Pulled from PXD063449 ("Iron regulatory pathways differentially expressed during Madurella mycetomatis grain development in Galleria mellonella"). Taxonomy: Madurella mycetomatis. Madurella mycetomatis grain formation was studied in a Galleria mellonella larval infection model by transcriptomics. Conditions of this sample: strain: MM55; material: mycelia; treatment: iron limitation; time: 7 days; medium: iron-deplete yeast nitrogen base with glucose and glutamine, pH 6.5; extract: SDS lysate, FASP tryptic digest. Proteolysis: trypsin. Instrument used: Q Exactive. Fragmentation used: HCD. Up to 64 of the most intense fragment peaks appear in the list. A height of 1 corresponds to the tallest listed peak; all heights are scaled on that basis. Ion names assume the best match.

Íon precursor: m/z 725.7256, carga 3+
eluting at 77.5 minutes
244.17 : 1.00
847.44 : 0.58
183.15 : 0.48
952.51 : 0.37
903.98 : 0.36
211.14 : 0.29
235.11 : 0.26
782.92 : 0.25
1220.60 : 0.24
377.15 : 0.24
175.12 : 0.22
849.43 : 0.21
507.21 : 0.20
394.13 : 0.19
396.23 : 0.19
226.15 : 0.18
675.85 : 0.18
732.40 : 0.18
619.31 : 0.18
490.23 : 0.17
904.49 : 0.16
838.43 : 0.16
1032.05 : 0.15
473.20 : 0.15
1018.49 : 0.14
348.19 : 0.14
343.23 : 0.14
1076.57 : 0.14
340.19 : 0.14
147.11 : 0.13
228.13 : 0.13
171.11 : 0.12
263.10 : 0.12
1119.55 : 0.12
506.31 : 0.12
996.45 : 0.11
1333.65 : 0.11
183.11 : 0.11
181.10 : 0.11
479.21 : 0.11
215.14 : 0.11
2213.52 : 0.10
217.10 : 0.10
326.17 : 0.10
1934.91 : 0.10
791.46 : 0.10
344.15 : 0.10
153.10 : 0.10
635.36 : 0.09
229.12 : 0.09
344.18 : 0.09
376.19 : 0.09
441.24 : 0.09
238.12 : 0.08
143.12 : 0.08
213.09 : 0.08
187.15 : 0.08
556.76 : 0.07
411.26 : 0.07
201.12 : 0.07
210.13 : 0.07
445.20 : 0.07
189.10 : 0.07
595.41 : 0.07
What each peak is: 175.12 = y1+ +R; 506.31 = y4+ +LFA; 635.36 = y5+ +E; 791.46 = y6+ +R; 396.23 = y6++; 619.31 = y10++; 675.85 = y11++ +I; 732.40 = y12++ +I; 782.92 = y13++ +T; 847.44 = y14++ +E; 903.98 = y15++ +I; 952.51 = y16++ +P; 171.11 = b2+ +LG; 1018.49 = y8-NH3+; 1119.55 = y9-NH3+; 1220.60 = y10-NH3+; 838.43 = y14-H2O++; 153.10 = b2-H2O+; 143.12 = a2+; 244.17 = a3+; 183.15 = int(PI-CO); 187.15 = int(TI-CO); 211.14 = int(PI); 215.14 = int(TI); 326.17 = int(IET-H2O); 340.19 = int(PIE); 344.18 = int(IET)
Proposed sequence: LGTPIETIITTEDRELFAR (99%)
Modified residues: none
Monoisotopic mass: 2174.1583 Da
Mass error: -1.5 ppm
Matched intensity: 57%
Bond coverage: 12 of 18
Measured neutral mass: 2174.155 Da
Specificity: one end was not made by the enzyme
Order not fixed by the main ion series: L1-G2, T10-D13, L16-A18